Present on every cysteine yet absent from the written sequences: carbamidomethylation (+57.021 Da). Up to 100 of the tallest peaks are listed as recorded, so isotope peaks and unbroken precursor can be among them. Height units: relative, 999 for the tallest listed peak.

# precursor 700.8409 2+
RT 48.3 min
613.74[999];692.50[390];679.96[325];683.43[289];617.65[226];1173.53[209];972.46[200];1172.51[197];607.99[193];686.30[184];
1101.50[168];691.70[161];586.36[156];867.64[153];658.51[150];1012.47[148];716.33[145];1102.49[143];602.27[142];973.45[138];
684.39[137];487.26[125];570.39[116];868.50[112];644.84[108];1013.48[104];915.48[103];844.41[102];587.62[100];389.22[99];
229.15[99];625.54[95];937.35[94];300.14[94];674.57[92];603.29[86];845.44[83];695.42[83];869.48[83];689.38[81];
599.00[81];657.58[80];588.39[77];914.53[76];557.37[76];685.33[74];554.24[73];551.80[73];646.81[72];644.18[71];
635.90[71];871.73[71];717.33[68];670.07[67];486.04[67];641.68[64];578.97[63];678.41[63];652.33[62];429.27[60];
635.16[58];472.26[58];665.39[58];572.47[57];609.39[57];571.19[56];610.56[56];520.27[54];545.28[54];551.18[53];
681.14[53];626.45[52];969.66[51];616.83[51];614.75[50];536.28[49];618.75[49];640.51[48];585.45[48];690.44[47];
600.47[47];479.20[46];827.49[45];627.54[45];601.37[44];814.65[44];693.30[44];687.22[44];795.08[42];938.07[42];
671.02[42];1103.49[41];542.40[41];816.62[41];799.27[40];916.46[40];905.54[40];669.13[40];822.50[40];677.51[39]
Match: LWEGAQNGRCPL (0.99)
PTMs: only the fixed ones | Monoisotopic mass: 1399.6667 Da | Bonds covered: 9 of 11 | From protein: Polymeric immunoglobulin receptor (PIGR, P01833) | Position in protein: 386-397
Annotation: 229.15 y2, 300.14 b2, 389.22 y3, 429.27 b3, 545.28 y4, 557.37 b5, 602.27 y5, 685.33 b6, 691.70 precursor-18^2, 716.33 y6, 717.33 y6+i, 799.27 b7, 844.41 y7, 915.48 y8, 916.46 y8+i, 972.46 y9, 973.45 y9+i, 1012.47 b9, 1013.48 b9+i, 1101.50 y10, 1102.49 y10+i, 1172.51 b10

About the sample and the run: The origin of the sample is Homo sapiens. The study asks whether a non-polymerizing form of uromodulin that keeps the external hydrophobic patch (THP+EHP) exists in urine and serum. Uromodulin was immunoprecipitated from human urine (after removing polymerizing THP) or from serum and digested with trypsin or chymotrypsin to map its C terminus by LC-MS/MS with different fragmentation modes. Sample conditions: method: Orbitrap Fusion Lumos, chymotrypsin digest, CID. The sample was digested using chymotrypsin. Fragment ions were generated by CID. Low-resolution MS/MS; allow 0.5 m/z on fragment masses.